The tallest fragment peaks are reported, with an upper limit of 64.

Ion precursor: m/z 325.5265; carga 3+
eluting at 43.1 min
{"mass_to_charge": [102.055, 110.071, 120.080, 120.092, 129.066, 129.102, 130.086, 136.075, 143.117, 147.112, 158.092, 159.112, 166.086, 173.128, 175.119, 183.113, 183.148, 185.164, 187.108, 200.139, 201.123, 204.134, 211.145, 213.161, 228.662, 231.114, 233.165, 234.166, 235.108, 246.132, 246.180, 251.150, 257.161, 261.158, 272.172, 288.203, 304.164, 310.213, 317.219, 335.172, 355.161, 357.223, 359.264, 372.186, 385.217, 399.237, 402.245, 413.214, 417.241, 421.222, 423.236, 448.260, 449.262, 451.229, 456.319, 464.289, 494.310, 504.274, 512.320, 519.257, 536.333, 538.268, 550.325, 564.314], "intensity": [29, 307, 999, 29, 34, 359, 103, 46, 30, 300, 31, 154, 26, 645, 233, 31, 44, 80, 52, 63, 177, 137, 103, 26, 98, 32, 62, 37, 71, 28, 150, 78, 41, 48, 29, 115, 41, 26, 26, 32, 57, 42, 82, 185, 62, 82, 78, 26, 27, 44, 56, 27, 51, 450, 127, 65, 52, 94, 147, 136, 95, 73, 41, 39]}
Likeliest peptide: KQDFPLVK - high, 99%
Precursor mass error: -2.0 ppm
Intensity explained: 38%
Bond coverage: 6 of 7
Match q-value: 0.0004
Precursor neutral mass: 973.558 Da
Order not fixed by the main ion series: K1-Q2
Labelled peaks: y1 147.112, y2 246.180, y3 359.264, y4 456.319, y4++ 228.662, b2 257.161, b3 372.186, b4 519.257, y1-H2O 129.102, y1-NH3 130.086, b2-H2O++ 120.080, b3-NH3 355.161, internal-PLV 310.213

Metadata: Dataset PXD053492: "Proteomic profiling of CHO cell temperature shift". The sample was taken from Cricetulus griseus. The proteins were cleaved with trypsin. The fragmentation method was HCD, and the measurements were made on Orbitrap Eclipse.